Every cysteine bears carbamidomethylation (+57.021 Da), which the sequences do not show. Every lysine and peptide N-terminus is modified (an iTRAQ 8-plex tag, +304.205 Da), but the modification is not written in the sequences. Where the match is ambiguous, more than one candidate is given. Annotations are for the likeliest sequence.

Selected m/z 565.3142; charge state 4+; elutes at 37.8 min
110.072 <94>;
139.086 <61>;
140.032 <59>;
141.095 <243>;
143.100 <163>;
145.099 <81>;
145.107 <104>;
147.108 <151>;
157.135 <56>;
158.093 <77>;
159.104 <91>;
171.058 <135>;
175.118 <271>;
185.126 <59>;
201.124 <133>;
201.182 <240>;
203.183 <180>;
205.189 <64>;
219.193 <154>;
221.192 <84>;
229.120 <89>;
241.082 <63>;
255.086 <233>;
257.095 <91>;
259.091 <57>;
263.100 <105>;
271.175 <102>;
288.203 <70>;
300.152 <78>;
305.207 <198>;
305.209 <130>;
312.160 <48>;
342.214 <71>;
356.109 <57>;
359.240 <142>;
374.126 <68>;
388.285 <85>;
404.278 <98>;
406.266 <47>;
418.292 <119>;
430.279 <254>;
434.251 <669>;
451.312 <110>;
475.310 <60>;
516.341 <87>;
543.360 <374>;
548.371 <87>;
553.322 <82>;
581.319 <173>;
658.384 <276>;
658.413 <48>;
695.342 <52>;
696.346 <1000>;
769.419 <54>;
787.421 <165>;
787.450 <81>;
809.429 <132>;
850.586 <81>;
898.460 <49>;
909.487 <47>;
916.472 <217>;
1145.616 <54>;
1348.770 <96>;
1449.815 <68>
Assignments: 157.135 internal-LA-28 | 158.093 y1-17 | 175.118 y1 | 185.126 internal-LA | 241.082 internal-EE-18 | 259.091 internal-EE | 263.100 internal-FD | 271.175 y2-17 | 288.203 y2 | 300.152 internal-DLA | 305.209 whole tag | 342.214 y3-17 | 359.240 y3 | 406.266 a1 | 430.279 y4 | 434.251 b1 | 543.360 y5 | 553.322 a2 | 581.319 b2 | 658.384 y6 | 696.346 b3 | 769.419 y7-18 | 787.421 y7 | 809.429 b4 | 898.460 y8-18 | 916.472 y8 | 1348.770 y9 | 1449.815 y10
Suggested sequence: EFDLTKEEDLAALR
Confidence: 0.99
Next best: none found
Elemental formula: C86[13C]14H164N24[15N]2O32
Calculated monoisotopic mass: 2257.2415 Da
Bonds covered: 13 of 13
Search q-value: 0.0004

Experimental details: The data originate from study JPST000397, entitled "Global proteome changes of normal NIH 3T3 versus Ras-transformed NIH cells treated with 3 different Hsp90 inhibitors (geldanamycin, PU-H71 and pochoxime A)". This one is from Mus musculus. Experimental condition: material: cultured fibroblast cells; time: 24 h treatment; medium: DMEM with 10% fetal bovine serum; mixed in run: normal NIH-3T3 and Ras-transformed NIH-3T3 cells treated with vehicle (DMSO), geldanamycin, PU-H71 or pochoxime A. The proteins underwent trypsin digestion. Note that the instrument was TripleTOF 5600.